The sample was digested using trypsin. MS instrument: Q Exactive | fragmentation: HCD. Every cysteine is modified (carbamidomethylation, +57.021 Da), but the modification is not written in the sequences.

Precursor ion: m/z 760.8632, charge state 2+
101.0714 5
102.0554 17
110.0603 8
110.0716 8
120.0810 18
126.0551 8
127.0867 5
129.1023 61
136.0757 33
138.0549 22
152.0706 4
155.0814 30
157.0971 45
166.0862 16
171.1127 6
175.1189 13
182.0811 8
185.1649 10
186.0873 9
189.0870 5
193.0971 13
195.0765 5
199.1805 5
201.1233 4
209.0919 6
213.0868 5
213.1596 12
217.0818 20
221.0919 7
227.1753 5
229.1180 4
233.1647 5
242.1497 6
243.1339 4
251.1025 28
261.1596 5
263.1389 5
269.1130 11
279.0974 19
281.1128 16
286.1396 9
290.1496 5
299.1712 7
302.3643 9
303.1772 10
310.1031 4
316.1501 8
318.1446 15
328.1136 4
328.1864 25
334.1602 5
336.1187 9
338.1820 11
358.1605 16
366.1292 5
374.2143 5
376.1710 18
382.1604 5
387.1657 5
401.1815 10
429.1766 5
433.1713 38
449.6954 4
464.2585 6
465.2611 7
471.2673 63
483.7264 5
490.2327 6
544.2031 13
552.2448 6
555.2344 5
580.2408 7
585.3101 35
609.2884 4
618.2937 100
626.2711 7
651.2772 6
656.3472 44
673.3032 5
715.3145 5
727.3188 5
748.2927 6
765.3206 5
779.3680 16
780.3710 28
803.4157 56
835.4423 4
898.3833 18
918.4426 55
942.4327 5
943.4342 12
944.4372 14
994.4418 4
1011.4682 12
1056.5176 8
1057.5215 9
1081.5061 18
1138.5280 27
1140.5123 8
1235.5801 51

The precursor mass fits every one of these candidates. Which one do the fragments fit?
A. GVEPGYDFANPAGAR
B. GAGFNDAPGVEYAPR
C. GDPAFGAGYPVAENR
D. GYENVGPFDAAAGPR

Best fit: A

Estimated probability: 99%
Labelled peaks: 618.2937 = y12++; 471.2673 = y5; 129.1023 = a2; 803.4157 = y8; 918.4426 = y9; 1235.5801 = y12; 157.0971 = b2; 656.3472 = y7; 433.1713 = internal-PGYD; 585.3101 = y6; 136.0757 = imm. Y; 155.0814 = internal-PG; 251.1025 = internal-YD-CO; 1138.5280 = y11; 279.0974 = internal-YD; 120.0810 = imm. F; 1081.5061 = y10; 102.0554 = imm. E; 318.1446 = internal-PGY; 193.0971 = internal-GY-CO; 175.1189 = y1; 303.1772 = y3; 336.1187 = internal-GYD; 186.0873 = internal-AN; 286.1396 = b3; 221.0919 = internal-GY; 580.2408 = internal-PGYDF; 651.2772 = internal-PGYDFA; 127.0867 = internal-PG-CO; 374.2143 = y4; 609.2884 = y12-H2O++; 201.1233 = internal-VE-CO; 229.1180 = internal-VE